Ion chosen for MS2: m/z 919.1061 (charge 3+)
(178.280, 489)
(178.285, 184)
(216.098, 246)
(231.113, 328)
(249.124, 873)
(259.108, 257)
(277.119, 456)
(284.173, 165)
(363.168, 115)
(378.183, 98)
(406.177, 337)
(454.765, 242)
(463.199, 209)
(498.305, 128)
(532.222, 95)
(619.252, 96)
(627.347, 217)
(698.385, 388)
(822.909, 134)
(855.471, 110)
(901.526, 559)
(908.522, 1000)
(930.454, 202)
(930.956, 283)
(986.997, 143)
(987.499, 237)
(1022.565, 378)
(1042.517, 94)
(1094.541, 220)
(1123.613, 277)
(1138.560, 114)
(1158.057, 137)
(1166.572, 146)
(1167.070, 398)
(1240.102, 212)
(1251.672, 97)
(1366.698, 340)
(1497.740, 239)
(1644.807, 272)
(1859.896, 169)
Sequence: EFFGSSQLSQFMDQTNPLAELTHK (prob. 99%)
Modified residues: none | Formula: C122H183N31O40S | Calculated mass: 2754.2959 Da | Error: +0.2 ppm | Explained intensity: 81% | Cleavages seen: 16 of 23 | Precursor neutral mass: 2754.296 Da
Labelled peaks: {"y8": 908.52, "a2": 249.12, "b2": 277.12, "y21++ 13C": 1167.07, "y6": 698.39, "y9": 1022.57, "y12": 1366.70, "b3-H2O": 406.18, "y16++ 13C": 930.96, "y10": 1123.61, "y14": 1644.81, "b2-H2O": 259.11, "SQ internal": 216.10, "y8++": 454.77, "y13": 1497.74, "y17++ 13C": 987.50, "y19++": 1094.54, "y5": 627.35, "y22++": 1240.10, "b4-H2O": 463.20, "y16++": 930.45, "y16": 1859.90, "y2": 284.17, "y21++": 1166.57, "y17++": 987.00, "y21-NH3++": 1158.06, "y14++": 822.91, "y4": 498.31, "SQF internal": 363.17, "y11": 1251.67, "y18-NH3++": 1042.52}

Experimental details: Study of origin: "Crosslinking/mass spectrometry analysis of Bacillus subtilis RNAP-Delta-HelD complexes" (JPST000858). Sample details: organism: Bacillus subtilis; material: purified RNA polymerase complex; genotype: RNAP from helD and rpoE (delta) deletion strain; treatment: HelD added; extract: SEC-enriched crosslinked peptides; fraction: SEC fraction 9. Digestion: trypsin. What were the spectra measured on? Orbitrap Fusion Lumos.